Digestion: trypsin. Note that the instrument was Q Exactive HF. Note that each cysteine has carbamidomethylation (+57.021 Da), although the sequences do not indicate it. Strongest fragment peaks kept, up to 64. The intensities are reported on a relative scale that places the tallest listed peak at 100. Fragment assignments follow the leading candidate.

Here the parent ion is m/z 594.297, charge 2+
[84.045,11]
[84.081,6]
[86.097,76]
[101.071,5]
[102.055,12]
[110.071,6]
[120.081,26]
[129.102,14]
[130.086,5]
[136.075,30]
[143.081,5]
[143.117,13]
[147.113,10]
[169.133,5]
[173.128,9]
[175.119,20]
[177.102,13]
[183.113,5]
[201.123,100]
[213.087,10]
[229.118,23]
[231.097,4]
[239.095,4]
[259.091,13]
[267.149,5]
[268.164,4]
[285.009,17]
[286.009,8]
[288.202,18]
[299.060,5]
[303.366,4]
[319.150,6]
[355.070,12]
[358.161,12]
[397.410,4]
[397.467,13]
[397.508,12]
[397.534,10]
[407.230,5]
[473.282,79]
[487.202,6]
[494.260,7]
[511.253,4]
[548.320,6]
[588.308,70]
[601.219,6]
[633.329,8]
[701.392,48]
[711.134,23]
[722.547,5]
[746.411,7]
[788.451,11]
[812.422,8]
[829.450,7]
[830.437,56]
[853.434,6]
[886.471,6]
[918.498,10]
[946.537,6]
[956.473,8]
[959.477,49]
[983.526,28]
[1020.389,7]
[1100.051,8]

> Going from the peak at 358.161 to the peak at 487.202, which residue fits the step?
Observed 129.041, residue mass 129.043, matched to glutamate (E).

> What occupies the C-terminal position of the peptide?
Arginine, symbol R.

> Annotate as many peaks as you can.
y1 +R (175.119), y2 +I (288.202), y5 +GGA (473.282), y6 +D (588.308), y7 +I (701.392), y8 +E (830.437), y9 +E (959.477), b2 +DL (229.118), b3 +E (358.161), b4 +E (487.202), y8-H2O (812.422), a2 (201.123), int. EE-CO (231.097), int. EE (259.091), imm E-H2O (84.045), imm L/I (86.097), imm E (102.055)

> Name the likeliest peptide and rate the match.
DLEEIDGGAIR (prob. 0.99)